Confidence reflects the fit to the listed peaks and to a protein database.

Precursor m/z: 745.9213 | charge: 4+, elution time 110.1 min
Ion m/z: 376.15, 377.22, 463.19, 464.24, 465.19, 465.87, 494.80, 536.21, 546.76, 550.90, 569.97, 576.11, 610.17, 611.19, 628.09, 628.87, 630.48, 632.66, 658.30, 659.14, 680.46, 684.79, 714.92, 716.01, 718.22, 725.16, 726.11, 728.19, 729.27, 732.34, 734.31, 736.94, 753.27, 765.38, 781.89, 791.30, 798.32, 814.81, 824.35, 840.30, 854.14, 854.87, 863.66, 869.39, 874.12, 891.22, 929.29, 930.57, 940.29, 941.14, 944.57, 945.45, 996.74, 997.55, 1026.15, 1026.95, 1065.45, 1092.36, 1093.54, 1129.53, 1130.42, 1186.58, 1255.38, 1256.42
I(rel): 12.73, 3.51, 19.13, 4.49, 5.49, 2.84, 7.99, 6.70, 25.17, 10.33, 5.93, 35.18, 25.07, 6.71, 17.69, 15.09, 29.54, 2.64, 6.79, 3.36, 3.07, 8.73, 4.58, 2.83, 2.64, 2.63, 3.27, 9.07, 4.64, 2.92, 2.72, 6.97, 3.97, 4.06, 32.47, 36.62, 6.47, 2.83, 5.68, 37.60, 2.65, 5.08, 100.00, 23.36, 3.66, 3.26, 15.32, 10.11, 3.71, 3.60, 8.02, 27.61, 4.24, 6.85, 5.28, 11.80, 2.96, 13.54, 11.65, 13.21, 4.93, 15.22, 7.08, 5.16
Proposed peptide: (+229.16)-IIIDNMYYPVTLDVLHQIFSK(+229.16)
Probability: 0.99
Modifications: a TMT 6/10/11-plex tag on the N-terminus and a TMT 6/10/11-plex tag on K21
Theoretical neutral mass: 2979.6549 Da
Matched intensity: 56%
Bonds covered: 12 of 20
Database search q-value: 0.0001
Protein: Polypyrimidine tract-binding protein 2 (Ptbp2, Q91Z31)
Position in protein: 183-203
Order taken from the database: I1-N5, L12-H16
Annotated peaks: 376.15 y1, 463.19 y2, 610.17 y3, 714.92 y10 2+, 765.38 y11 2+, 814.81 y12 2+, 863.66 y13 2+, 576.11 y13 3+, 945.45 y14 2+, 630.48 y14 3+, 1026.95 y15 2+, 684.79 y15 3+, 798.32 b5, 929.29 b6, 1092.36 b7, 546.76 b7 2+, 1255.38 b8, 1065.45 b16 2+, 1129.53 b17 2+, 1186.58 b18 2+, 377.22 y1 iso1, 464.24 y2 iso1, 611.19 y3 iso1, 1093.54 b7 iso1, 1256.42 b8 iso1

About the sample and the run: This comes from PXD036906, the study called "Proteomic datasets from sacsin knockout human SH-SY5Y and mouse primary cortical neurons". Species of origin: Mus musculus. The protein sample was treated with trypsin for digestion. Method used for fragmentation: CID. Expect fragment mass errors of up to 0.5 m/z.